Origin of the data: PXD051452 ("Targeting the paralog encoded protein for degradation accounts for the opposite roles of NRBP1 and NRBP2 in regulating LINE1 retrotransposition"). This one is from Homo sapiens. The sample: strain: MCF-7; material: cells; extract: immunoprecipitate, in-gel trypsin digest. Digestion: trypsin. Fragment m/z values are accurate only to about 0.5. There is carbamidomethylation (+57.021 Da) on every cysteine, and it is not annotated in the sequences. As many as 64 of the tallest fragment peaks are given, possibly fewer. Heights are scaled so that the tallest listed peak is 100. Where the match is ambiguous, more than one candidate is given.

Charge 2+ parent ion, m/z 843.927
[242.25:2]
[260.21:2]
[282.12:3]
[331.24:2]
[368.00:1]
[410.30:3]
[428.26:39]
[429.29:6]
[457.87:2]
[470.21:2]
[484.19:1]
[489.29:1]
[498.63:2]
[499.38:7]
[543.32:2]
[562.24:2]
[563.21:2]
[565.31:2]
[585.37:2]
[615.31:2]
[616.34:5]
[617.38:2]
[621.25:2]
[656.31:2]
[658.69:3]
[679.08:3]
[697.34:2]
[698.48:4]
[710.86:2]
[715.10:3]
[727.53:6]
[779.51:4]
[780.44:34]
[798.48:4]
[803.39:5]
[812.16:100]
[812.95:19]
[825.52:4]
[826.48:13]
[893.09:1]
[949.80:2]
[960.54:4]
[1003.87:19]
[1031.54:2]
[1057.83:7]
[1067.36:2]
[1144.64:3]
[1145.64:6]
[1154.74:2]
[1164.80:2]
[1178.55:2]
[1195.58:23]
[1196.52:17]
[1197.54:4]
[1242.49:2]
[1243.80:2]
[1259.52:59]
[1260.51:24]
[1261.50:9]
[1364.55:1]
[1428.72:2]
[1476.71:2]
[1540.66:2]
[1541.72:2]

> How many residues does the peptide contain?
Its length is 15 residues.

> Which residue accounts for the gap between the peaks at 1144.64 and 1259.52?
The two peaks differ by 114.88; this matches aspartate (D), residue mass 115.03.

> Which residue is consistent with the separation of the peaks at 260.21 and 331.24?
Between the peaks lies a gap of 71.03, matching alanine (A), for which the residue mass is 71.04.

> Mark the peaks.
260.21 → y2 +LK
331.24 → y3 +A
428.26 → y4 +P
543.32 → y5 +D
727.53 → y7 +AL
798.48 → y8 +A
960.54 → b8
1031.54 → b9 +A
1144.64 → b10 +L
1259.52 → b11 +D
410.30 → y4-H2O
780.44 → y8-H2O
616.34 → b5-NH3
1242.49 → b11-NH3
429.29 → y4 isotope
617.38 → b5-NH3 isotope
1260.51 → b11 isotope

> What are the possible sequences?
REM[Oxidation]EAQQAALDPALK
Match probability: 0.99
Other contenders: n/a